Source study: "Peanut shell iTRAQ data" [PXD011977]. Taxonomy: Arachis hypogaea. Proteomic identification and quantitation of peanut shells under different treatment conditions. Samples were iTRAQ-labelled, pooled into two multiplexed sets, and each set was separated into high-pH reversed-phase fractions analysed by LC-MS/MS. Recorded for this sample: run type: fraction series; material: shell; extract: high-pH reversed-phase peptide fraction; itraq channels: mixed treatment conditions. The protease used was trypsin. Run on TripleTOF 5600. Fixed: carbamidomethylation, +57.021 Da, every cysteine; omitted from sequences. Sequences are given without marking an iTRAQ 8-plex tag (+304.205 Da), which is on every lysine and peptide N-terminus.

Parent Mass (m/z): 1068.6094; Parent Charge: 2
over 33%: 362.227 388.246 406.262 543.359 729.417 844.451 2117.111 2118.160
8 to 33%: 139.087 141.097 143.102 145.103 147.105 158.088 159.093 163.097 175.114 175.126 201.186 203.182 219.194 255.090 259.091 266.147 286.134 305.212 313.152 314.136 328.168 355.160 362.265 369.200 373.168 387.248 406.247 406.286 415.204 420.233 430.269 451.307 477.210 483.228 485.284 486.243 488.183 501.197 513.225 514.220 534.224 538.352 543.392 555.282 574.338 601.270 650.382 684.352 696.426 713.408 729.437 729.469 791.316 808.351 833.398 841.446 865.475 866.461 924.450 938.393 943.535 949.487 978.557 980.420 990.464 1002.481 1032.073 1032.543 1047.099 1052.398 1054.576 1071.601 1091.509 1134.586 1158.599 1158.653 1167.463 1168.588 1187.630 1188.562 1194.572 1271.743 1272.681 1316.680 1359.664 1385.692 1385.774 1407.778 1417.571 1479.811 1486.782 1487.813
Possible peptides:
1. TPFTNLSQVDADLALAR (0.99)
Modified residues: only the fixed ones
Elemental formula: C87[13C]7H154N25[15N]O30
Calculated mass: 2135.1529 Da
Precursor error: +24.0 ppm
Matched intensity: 25%
Bond coverage: 10 of 16
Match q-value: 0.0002
Precursor neutral mass: 2135.204 Da
Explained peaks: 305.212 = whole tag; 406.262 = b1; 430.269 = y4; 543.359 = y5; 650.382 = b3; 729.417 = y7; 844.451 = y8; 865.475 = b5; 943.535 = y9; 978.557 = b6; 1071.601 = y10; 1158.599 = y11; 1486.782 = y14